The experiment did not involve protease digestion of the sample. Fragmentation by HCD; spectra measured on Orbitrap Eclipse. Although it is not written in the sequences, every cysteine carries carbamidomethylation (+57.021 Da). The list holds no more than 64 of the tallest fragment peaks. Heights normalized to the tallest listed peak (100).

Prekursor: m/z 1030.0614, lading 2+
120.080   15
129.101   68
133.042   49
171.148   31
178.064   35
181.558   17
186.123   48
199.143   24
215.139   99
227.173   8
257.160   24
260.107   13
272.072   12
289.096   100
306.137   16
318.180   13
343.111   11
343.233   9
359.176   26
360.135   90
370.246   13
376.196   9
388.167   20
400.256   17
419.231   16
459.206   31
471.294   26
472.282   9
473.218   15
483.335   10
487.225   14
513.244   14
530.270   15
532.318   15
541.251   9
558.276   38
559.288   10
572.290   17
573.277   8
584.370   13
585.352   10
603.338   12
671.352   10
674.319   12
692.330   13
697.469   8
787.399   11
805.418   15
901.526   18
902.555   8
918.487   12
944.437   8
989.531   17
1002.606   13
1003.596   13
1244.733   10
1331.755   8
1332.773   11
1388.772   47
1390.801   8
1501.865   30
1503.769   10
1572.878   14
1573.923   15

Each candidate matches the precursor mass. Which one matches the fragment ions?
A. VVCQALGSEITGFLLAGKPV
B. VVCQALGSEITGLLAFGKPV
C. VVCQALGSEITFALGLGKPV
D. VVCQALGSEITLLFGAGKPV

VVCQALGSEITGFLLAGKPV, listed as A. Ion types: b and y; matched: 18 for A, 15 for B, 15 for C and 16 for D.

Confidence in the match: confident, 99%
Ion assignments:
* 120.080 = imm F
* 133.042 = imm C(cam)
* 171.148 = a2
* 199.143 = b2
* 215.139 = y2
* 257.160 = AGK internal
* 318.180 = GFL internal
* 343.233 = y3
* 359.176 = b3
* 360.135 = CQA internal
* 370.246 = LAGK internal
* 388.167 = VCQ internal
* 400.256 = y4
* 419.231 = ITGF internal
* 471.294 = y5
* 473.218 = CQAL internal
* 487.225 = b4
* 541.251 = b5-17
* 558.276 = b5
* 584.370 = y6
* 671.352 = b6
* 697.469 = y7
* 944.437 = b9
* 1002.606 = y10
* 1244.733 = y12
* 1331.755 = y13
* 1388.772 = y14
* 1501.865 = y15
* 1572.878 = y16